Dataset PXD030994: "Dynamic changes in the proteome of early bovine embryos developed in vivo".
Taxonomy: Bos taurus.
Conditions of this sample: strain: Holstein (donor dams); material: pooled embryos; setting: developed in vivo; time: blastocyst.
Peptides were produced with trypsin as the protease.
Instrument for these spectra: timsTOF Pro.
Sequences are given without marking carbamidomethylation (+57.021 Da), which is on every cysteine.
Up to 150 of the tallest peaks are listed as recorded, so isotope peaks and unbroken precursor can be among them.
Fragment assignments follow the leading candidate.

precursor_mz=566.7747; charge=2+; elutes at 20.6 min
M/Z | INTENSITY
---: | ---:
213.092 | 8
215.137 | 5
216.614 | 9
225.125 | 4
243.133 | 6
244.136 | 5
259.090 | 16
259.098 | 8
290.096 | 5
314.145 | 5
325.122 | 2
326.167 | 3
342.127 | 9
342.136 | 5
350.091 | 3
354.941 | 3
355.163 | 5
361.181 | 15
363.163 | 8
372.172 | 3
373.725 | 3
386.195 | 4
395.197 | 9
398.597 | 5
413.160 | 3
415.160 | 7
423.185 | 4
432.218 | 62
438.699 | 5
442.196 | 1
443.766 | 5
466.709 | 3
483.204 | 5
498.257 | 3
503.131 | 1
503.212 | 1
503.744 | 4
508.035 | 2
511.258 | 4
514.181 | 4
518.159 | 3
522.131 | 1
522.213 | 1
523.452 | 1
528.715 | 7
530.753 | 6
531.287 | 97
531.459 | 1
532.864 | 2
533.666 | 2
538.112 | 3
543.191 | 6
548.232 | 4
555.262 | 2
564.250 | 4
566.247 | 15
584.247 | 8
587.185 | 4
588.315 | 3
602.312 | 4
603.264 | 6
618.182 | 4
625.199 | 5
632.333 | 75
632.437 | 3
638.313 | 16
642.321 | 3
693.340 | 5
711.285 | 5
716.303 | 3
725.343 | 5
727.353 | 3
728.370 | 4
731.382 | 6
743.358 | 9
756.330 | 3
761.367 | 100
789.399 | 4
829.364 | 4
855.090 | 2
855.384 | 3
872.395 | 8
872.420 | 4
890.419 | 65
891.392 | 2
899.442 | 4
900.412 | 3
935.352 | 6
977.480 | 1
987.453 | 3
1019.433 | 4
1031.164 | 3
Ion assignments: 361.181 -> y3 +GER; 432.218 -> y4 +A; 531.287 -> y5 +V; 632.333 -> y6 +T; 761.367 -> y7 +E; 890.419 -> y8 +E; 243.133 -> b2 +EL; 372.172 -> b3 +E; 743.358 -> y7-H2O; 225.125 -> b2-H2O; 483.204 -> b4-H2O; 584.247 -> b5-H2O; 215.137 -> a2; 259.090 -> EE internal
Best hit: ELEETVAGER - 99%
PTMs: none | Chemical formula: C46H77N13O20 | Calculated mass: 1131.5408 Da | Precursor mass error: -5.2 ppm | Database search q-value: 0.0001 | Organism: Bos taurus | Order taken from the database: E1-L2, G8-R10